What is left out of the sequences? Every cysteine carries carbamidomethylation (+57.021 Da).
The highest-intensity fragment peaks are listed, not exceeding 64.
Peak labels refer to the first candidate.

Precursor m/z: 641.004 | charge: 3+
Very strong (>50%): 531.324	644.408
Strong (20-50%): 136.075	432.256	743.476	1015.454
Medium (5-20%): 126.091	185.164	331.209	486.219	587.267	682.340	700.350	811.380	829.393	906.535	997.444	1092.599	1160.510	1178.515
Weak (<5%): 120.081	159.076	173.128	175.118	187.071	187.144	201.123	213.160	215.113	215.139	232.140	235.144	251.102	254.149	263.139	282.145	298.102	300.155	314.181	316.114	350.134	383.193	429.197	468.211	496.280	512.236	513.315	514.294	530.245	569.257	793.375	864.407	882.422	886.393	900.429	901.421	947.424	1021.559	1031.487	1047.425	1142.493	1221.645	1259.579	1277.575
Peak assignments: {"y1": 175.118, "y2": 232.140, "y3": 331.209, "y4": 432.256, "y5": 531.324, "y6": 644.408, "y7": 743.476, "y8": 906.535, "y9": 1021.559, "y10": 1092.599, "y11": 1221.645, "b2": 187.071, "b3": 316.114, "b4": 486.219, "b5": 587.267, "b6": 700.350, "b7": 829.393, "b8": 900.429, "b9": 1015.454, "b10": 1178.515, "b11": 1277.575, "y2-NH3": 215.113, "y3-NH3": 314.181, "y5-H2O": 513.315, "y5-NH3": 514.294, "b3-H2O": 298.102, "b4-H2O": 468.211, "b5-H2O": 569.257, "b6-H2O": 682.340, "b7-H2O": 811.380, "b8-H2O": 882.422, "b9-H2O": 997.444, "b10-H2O": 1160.510, "b11-H2O": 1259.579, "a2": 159.076, "VT-CO internal": 173.128, "VL-CO internal": 185.164, "TI-CO internal": 187.144, "VT internal": 201.123, "VL internal": 213.160, "TI internal": 215.139, "YV-CO internal": 235.144, "YV internal": 263.139, "EK(ac)-H2O internal": 282.145, "EK(ac) internal": 300.155, "ADY internal": 350.134, "EEK(ac) internal": 429.197, "EEK(ac)T internal": 530.245, "imm. K(ac)-NH3": 126.091, "imm. Y": 136.075}
Top hit: GEEK(ac)TIEADYVLVTVGR
Est. probability: 0.90
Mods: acetylation on K4 | Formula: C84H137N21O30 | Explained intensity: 95% | Measured neutral mass: 1919.990 Da

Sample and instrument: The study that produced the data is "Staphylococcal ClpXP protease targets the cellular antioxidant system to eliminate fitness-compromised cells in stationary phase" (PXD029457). This one is from Staphylococcus aureus. Enzyme used for proteolysis: trypsin. MS/MS acquired on Orbitrap Fusion Lumos.